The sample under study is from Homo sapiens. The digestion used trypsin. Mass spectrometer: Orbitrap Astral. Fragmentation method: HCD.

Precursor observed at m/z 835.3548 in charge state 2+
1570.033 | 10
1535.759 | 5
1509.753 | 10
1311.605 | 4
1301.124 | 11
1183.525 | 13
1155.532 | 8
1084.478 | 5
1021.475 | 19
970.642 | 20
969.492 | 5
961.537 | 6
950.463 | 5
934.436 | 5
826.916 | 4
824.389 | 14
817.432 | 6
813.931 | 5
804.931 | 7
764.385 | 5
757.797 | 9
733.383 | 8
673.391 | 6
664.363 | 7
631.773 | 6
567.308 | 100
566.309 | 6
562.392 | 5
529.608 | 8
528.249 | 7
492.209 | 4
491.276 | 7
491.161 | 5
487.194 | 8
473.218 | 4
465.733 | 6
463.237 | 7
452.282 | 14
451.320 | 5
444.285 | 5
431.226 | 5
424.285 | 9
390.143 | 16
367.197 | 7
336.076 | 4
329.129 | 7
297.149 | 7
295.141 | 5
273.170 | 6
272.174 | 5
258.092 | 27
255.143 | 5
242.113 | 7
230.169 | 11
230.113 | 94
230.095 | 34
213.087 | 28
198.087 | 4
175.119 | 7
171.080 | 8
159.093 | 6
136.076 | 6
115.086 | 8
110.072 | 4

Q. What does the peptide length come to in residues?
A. 11 residues.

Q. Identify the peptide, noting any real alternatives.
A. [TMTpro]-FDPC[Carbamidomethyl]QC[Carbamidomethyl]APC[Carbamidomethyl]PN, 0.99

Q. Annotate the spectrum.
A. 230.11: y2; 390.14: y3; 487.19: y4; 452.28: b1; 567.31: b2; 664.36: b3; 824.39: b4; 1183.53: b7; 213.09: y2-NH3; 934.44: b5-H2O; 424.29: a1; 230.10: int. PC[Carbamidomethyl]-CO; 258.09: int. PC[Carbamidomethyl]; 329.13: int. C[Carbamidomethyl]AP

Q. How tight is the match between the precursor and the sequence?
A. From the calculated m/z, 835.3582, an error of -4.1 ppm follows.

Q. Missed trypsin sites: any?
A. The peptide contains none.

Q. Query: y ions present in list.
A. y2, y3 and y4.